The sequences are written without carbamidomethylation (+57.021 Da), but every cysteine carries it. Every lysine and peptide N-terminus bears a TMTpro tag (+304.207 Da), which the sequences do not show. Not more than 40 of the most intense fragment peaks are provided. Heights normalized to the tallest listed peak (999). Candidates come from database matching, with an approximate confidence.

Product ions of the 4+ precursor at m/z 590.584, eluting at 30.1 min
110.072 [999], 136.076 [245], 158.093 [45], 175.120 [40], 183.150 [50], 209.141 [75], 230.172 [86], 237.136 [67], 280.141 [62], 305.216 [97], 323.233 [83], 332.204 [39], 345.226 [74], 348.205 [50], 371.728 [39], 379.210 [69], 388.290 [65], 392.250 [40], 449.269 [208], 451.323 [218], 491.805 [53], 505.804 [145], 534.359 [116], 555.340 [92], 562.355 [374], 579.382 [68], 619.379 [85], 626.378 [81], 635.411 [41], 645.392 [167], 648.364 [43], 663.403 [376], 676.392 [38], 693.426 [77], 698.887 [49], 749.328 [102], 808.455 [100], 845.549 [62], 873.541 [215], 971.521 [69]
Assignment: SGLTPLHVAAHYDNQK - 0.99
Elemental formula: C93[13C]14H169N25[15N]4O30 | Share of listed intensity explained: 82% | Bond coverage: 13 of 15 | Organism: Mus musculus | Order not shown by the fragments: P5-L6
Interpreted peaks: imm(H) at 110.072 | b4+ at 663.403 | b3+ at 562.355 | imm(Y) at 136.076 | y1+ at 451.323 | b6+ at 873.541 | b2+ at 449.269 | b4-H2O+ at 645.392 | b7++ at 505.804 | a3+ at 534.359 | y4+ at 808.455 | intact tag at 305.216 | b8++ at 555.340 | b10++ at 626.378 | y3+ at 693.426 | internal HV-CO at 209.141 | y5+ at 971.521 | internal HVAA at 379.210 | y2+ at 579.382 | internal HV at 237.136 | internal AAH at 280.141 | a6+ at 845.549 | internal PLH at 348.205 | a4+ at 635.411 | b1+ at 392.250

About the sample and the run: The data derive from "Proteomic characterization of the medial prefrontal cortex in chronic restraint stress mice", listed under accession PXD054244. The sample comes from Mus musculus. The sample: material: medial prefrontal cortex. The protease used was trypsin. Spectrometer: Orbitrap Fusion Lumos.